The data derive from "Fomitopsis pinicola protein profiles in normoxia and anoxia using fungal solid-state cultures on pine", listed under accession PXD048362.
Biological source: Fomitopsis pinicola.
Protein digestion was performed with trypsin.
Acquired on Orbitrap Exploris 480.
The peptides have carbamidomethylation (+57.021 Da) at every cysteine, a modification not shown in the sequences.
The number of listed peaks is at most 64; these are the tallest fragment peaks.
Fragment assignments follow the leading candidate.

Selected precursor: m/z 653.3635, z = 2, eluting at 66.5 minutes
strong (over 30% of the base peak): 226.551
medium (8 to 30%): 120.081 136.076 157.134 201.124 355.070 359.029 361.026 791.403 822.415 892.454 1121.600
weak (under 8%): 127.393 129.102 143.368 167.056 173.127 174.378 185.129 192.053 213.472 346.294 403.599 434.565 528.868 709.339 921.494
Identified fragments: {"y6": 709.339, "y7": 822.415, "y8": 921.494, "y10": 1121.600, "b2": 185.129, "a2": 157.134}
Assignment: AISIVLNMTTSR
Probability correct: 0.90
Modifications: none
Bond coverage: 4 of 11
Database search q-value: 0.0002